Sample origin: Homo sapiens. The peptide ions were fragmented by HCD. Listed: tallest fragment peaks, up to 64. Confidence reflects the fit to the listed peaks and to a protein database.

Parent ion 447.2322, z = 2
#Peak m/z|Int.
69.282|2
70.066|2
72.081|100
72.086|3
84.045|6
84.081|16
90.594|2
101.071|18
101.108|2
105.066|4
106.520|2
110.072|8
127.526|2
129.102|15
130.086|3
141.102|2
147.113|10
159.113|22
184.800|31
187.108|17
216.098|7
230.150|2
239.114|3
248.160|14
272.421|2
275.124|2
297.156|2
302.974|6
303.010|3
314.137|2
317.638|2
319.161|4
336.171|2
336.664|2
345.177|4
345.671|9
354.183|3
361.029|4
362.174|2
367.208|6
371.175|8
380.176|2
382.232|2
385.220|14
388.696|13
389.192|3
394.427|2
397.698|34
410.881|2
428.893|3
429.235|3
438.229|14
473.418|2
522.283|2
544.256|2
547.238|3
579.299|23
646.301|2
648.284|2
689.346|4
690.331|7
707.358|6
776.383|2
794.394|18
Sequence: VSQGHHTK
Confidence in the match: secure, 99%
Molecular formula: C37H60N14O12 | Theoretical neutral mass: 892.4515 Da | Error: -1.9 ppm | Intensity explained: 78% | Organism: Homo sapiens | Precursor neutral mass: 892.450 Da | Stretches of unproven order: none
Interpreted peaks: 147.113 (y1 +K), 248.160 (y2 +T), 385.220 (y3 +H), 522.283 (y4 +H), 579.299 (y5 +G), 707.358 (y6 +Q), 354.183 (y6++), 794.394 (y7 +S), 397.698 (y7++), 187.108 (b2 +VS), 646.301 (b6), 129.102 (y1-H2O), 130.086 (y1-NH3), 230.150 (y2-H2O), 367.208 (y3-H2O), 689.346 (y6-H2O), 690.331 (y6-NH3), 345.177 (y6-H2O++), 345.671 (y6-NH3++), 776.383 (y7-H2O), 388.696 (y7-H2O++), 297.156 (b3-H2O), 159.113 (a2), 438.229 (precursor-H2O++), 216.098 (internal SQ), 239.114 (internal HT), 275.124 (internal HH), 72.081 (Imm-V), 84.045 (Imm-Q-NH3), 84.081 (Imm-K-NH3), 101.071 (Imm-Q), 101.108 (Imm-K), 110.072 (Imm-H)